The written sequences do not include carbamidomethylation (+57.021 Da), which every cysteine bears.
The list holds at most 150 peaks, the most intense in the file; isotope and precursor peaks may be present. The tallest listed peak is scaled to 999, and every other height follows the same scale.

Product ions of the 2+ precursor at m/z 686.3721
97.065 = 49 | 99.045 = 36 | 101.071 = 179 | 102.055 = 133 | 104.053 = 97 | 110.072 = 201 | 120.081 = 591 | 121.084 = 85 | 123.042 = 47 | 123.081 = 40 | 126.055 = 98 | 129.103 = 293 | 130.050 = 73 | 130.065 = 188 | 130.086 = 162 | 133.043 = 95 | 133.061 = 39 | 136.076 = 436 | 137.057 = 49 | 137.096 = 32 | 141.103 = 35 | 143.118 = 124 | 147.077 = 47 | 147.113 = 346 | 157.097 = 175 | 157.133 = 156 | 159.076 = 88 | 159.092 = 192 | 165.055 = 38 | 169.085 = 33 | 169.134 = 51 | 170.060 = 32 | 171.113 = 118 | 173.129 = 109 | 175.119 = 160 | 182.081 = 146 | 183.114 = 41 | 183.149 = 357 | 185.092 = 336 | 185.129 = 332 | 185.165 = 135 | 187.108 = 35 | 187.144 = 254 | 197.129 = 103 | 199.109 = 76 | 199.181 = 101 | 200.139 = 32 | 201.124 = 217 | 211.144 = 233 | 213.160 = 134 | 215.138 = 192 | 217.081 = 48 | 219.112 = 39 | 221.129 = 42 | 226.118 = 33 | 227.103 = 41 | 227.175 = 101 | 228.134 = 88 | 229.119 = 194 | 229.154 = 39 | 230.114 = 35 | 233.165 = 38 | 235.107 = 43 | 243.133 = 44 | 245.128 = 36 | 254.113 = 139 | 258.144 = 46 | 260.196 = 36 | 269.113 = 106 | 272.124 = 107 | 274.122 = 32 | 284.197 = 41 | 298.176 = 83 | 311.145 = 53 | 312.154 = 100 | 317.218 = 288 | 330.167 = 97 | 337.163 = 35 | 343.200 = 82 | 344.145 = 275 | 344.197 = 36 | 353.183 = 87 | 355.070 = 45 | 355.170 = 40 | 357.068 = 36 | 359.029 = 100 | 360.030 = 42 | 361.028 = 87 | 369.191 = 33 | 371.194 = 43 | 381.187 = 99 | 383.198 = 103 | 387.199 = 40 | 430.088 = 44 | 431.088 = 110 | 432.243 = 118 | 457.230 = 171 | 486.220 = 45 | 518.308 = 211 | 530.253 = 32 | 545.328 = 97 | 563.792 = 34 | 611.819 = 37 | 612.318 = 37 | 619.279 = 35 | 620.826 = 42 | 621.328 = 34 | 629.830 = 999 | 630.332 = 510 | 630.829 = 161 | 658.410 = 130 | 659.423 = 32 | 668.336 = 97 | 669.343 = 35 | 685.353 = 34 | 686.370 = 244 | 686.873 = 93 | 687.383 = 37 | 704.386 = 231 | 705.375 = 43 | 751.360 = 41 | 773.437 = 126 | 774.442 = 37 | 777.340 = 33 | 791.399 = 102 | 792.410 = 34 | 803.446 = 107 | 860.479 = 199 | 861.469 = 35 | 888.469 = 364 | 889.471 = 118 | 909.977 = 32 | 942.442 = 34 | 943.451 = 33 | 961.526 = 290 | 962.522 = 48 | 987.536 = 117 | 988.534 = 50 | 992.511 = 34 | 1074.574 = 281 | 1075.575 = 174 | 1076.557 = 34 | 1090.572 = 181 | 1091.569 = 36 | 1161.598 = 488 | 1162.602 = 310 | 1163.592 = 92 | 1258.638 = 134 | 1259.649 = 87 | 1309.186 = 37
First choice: IPSSVDDLIDGLK - 0.99
PTMs: none; Monoisotopic mass: 1370.7293 Da; Precursor error: +0.2 ppm; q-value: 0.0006; Protein: Arginine deiminase (GL50803_00112103, E2RU36); Residues: 473-485; Precursor neutral mass: 1370.730 Da; Cleavage: one end was not made by the enzyme
Labelled peaks:
129.103 → y1-H2O
130.086 → y1-NH3
147.113 → y1
183.149 → a2
211.144 → b2
254.113 → PSS-H2O internal
260.196 → y2
272.124 → PSS internal
298.176 → b3
317.218 → y3
344.145 → DDL internal
371.194 → PSSV internal
432.243 → y4
457.230 → DDLI internal
486.220 → PSSVD internal
545.328 → y5
620.826 → y12-H2O^2
621.328 → y12-H2O^2 13C
629.830 → y12^2
630.332 → y12^2 13C
630.829 → y12^2 13C2
658.410 → y6
686.370 → parent^2
686.873 → parent^2 13C
773.437 → y7
774.442 → y7 13C
888.469 → y8
889.471 → y8 13C
987.536 → y9
988.534 → y9 13C
1074.574 → y10
1075.575 → y10 13C
1161.598 → y11
1162.602 → y11 13C

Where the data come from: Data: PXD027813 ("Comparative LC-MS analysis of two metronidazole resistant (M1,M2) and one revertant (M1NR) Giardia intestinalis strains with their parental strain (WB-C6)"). The sample under study is from Giardia lamblia ATCC 50803. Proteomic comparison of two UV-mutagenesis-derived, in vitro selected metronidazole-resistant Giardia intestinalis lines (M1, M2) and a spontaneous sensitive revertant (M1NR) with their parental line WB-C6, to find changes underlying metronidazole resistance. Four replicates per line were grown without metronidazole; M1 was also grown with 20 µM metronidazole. Sample conditions: material: trophozoite cells; medium: TYI-S-33; strain: WB-C6; genotype: parental, metronidazole sensitive. enzyme=trypsin. Instrument used: Q Exactive Plus. Fragmentation used: HCD.